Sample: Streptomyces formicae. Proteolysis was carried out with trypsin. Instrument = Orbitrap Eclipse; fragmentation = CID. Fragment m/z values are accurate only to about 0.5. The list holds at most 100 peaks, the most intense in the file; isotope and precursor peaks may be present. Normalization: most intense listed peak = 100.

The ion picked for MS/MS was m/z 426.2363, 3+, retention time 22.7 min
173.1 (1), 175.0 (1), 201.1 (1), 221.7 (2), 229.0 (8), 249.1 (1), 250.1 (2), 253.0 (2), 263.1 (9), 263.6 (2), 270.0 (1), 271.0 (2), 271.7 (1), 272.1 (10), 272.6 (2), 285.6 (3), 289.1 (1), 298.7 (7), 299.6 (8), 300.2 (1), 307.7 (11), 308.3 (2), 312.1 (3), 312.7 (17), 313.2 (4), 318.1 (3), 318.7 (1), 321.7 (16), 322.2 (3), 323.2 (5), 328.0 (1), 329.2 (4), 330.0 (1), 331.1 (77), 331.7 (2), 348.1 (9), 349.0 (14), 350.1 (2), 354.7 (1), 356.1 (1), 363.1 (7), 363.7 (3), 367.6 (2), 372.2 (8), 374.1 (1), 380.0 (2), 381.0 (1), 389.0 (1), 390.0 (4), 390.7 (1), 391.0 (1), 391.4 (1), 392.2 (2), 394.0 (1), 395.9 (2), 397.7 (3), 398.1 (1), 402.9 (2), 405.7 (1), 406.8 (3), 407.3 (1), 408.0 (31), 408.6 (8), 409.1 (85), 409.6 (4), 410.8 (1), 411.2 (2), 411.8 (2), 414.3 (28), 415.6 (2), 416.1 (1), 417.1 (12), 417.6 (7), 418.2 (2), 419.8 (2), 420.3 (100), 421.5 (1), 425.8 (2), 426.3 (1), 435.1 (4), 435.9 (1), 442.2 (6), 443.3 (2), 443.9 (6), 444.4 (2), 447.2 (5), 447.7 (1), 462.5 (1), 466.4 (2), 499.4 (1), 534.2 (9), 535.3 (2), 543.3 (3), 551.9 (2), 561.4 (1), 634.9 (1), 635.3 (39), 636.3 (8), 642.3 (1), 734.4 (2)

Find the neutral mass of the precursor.
The neutral mass is 1275.687 Da, from (m/z − 1.00728) × 3.

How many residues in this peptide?
A total of 9 residues.

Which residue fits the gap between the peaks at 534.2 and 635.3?
A residue mass of 101.0, that of threonine (T), matches the observed gap of 101.1.

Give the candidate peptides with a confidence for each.
(+304.21)-HTVTSGSQR (confidence 95%)

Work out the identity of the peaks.
b2²⁺ 272.1 | b3²⁺ 321.7 | b4²⁺ or y3-H2O 372.2 | a1 414.3 | prec-H2O³⁺ 420.3 | b1 442.2 | b1 isotope 443.3 | y4 447.2 | y5 534.2 | y5 isotope 535.3 | b2 543.3 | y6 635.3 | y6 isotope 636.3 | y7 734.4

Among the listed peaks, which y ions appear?
y4, y5, y6 and y7.

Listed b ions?
b1, b2 and b3.